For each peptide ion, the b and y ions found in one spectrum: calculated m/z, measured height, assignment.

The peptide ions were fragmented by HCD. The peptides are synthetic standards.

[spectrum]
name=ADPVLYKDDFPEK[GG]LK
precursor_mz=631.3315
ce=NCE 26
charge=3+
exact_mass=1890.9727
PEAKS
755.401 ... 100 = y11++,
853.462 ... 91 = y13++,
728.430 ... 55 = y5,
364.719 ... 42 = y5++,
698.859 ... 42 = y10++,
804.935 ... 30 = y12++,
187.071 ... 21 = b2,
617.327 ... 15 = y9++,
147.113 ... 9 = y1,
284.124 ... 9 = b3,
875.499 ... 9 = y6,
1017.489 ... 9 = b9,
260.197 ... 6 = y2,
383.193 ... 6 = b4,
438.253 ... 6 = y6++,
496.277 ... 6 = b5,
502.335 ... 6 = y3,
1105.552 ... 6 = y8,
1164.557 ... 6 = b10,
659.340 ... 3 = b6,
910.975 ... 3 = y14++

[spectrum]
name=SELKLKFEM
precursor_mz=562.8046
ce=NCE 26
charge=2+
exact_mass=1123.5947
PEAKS
454.767 ... 100 = y7++,
217.082 ... 86 = b2,
488.279 ... 80 = b8++,
667.348 ... 55 = y5,
795.443 ... 52 = y6,
908.527 ... 50 = y7,
554.264 ... 31 = y4,
150.058 ... 26 = y1,
571.345 ... 25 = b5,
846.508 ... 23 = b7,
330.166 ... 18 = b3,
699.440 ... 18 = b6,
975.551 ... 18 = b8,
426.169 ... 14 = y3,
279.101 ... 11 = y2,
398.225 ... 9 = y6++,
458.261 ... 7 = b4,
519.289 ... 7 = y8++,
423.758 ... 4 = b7++,
1037.570 ... 1 = y8

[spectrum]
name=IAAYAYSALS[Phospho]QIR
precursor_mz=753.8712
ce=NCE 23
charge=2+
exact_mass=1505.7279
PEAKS
697.329 ... 100 = y12++,
1017.477 ... 52 = y8,
854.413 ... 42 = y7,
1088.514 ... 37 = y9,
490.266 ... 23 = b5,
256.166 ... 22 = b3,
583.260 ... 21 = y4,
653.329 ... 18 = b6,
661.811 ... 18 = y11++,
175.119 ... 15 = y1,
767.381 ... 14 = y6,
1251.577 ... 14 = y10,
185.128 ... 13 = b2,
419.229 ... 8 = b4,
626.292 ... 8 = y10++,
924.483 ... 8 = b9,
1322.614 ... 8 = y11,
740.361 ... 6 = b7,
811.398 ... 6 = b8,
416.262 ... 5 = y3,
544.760 ... 5 = y9++,
1332.624 ... 5 = b12,
288.203 ... 4 = y2,
509.242 ... 2 = y8++